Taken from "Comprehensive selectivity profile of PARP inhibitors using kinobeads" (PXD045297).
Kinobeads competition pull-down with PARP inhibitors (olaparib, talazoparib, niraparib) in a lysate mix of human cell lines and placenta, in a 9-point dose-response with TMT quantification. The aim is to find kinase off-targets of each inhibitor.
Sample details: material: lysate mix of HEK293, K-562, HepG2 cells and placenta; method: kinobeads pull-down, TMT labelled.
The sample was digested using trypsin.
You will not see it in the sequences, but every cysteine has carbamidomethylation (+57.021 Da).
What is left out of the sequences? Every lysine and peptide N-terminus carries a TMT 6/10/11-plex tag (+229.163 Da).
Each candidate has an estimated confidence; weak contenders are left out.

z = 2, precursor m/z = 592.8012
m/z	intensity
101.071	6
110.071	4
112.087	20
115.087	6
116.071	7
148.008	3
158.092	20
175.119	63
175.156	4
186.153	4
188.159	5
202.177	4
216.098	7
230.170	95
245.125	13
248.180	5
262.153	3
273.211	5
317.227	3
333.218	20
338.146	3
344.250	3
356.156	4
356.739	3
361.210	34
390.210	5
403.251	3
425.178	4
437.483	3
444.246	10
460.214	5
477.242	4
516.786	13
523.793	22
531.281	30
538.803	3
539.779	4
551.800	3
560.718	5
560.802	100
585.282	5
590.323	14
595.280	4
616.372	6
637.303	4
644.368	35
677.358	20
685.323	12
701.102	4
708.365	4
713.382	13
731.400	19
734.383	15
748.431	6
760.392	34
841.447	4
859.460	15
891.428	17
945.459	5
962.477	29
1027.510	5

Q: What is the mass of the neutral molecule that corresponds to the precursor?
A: The expression (m/z − 1.00728) × 2 evaluates to 1183.588 Da.

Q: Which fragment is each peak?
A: 175.119 (y1 +R), 262.153 (y2 +S), 390.210 (y3 +Q), 477.242 (y4 +S), 590.323 (y5 +L), 677.358 (y6 +S), 361.210 (b1 +M), 595.280 (b3 +M[Oxidation]S), 708.365 (b4 +L), 158.092 (y1-NH3), 245.125 (y2-NH3), 460.214 (y4-NH3), 760.392 (y7-CH4SO), 444.246 (b2-CH4SO), 531.281 (b3-CH4SO), 644.368 (b4-CH4SO), 731.400 (b5-CH4SO), 859.460 (b6-CH4SO), 333.218 (a1), 560.802 (precursor-CH4SO^2), 101.071 (Imm-Q), 112.087 (Imm-R-NH3), 230.170 (whole tag)

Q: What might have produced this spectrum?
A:
* MM[Oxidation]SLSQSR	95%

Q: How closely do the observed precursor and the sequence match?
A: Referenced to the computed m/z of 592.8019, the error is -1.2 ppm.

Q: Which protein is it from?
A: Receptor-interacting serine/threonine-protein kinase 2 (RIPK2, O43353), residues 172 to 179.

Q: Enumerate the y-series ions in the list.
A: y1, y2, y3, y4, y5 and y6.

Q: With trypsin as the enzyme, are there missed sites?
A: It has none.